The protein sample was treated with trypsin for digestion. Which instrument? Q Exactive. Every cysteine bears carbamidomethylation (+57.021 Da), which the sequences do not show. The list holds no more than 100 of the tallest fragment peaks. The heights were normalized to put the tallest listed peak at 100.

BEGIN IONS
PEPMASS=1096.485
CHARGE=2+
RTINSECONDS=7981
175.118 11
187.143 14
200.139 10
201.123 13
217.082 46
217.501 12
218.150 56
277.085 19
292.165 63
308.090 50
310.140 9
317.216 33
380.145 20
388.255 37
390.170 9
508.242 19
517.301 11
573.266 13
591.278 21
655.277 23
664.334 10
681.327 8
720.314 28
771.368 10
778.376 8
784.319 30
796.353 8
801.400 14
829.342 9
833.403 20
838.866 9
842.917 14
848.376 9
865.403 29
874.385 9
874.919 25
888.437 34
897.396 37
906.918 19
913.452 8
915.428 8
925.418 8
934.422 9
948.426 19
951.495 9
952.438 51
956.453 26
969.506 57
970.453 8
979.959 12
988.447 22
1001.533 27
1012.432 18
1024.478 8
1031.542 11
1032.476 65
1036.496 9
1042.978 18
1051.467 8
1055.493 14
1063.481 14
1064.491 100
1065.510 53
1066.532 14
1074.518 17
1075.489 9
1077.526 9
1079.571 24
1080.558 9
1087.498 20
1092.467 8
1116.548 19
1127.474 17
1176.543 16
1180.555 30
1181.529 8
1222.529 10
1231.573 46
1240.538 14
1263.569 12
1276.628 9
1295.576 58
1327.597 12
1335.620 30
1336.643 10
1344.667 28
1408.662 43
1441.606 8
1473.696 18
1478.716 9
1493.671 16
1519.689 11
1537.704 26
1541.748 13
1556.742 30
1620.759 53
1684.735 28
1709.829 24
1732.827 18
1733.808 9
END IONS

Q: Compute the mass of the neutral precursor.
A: Taking the proton mass 1.00728 off the m/z and then multiplying by 2 gives 2190.955 Da.

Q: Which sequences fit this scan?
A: SEYKM[+15.9949]EIDDLSSNM[+15.9949]EAVAK (0.90)

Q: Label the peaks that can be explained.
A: y2-H2O at 200.139, y2-NH3 at 201.123, b2 at 217.082, y2 at 218.150, y3 at 317.216, b3 at 380.145, y4 at 388.255, int M[+15.9949]EI at 390.170, b4 at 508.242, y5 at 517.301, b5-CH4SO at 591.278, b5 at 655.277, y6 at 664.334, y7 at 778.376, b6 at 784.319, b14-H2O++ at 829.342, b7-CH4SO at 833.403, y8-NH3 at 848.376, y8 at 865.403, y16-CH4SO++ at 874.919, y9-CH4SO at 888.437, b7 at 897.396, y16++ at 906.918, y9-H2O at 934.422, b8-CH4SO at 948.426, y9 at 952.438, y17-CH4SO++ at 956.453, y17++ at 988.447, b8 at 1012.432, precursor-CH4SO++ at 1064.491, y10 at 1065.510, precursor-H2O++ at 1087.498, y11-CH4SO at 1116.548, b10-CH4SO at 1176.543, y11 at 1180.555, b10-H2O at 1222.529, y12-CH4SO at 1231.573, b10 at 1240.538, b11-CH4SO at 1263.569, y12 at 1295.576, y13-CH4SO at 1344.667, y13 at 1408.662, y14-H2O at 1519.689, y14 at 1537.704, y15 at 1684.735

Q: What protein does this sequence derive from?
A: Myosin heavy chain, fast skeletal muscle (zgc:66156, A0AB32TF38), residues 1225 to 1243 (other genes whose proteins hold it: 9).

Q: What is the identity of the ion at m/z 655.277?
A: Peak at m/z 655.277, assigned b5: the first 5 residues (SEYKM), charge 1+.

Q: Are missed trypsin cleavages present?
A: 1 missed, following K4.

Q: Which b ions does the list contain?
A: b2, b3, b4, b5, b6, b7, b8 and b10.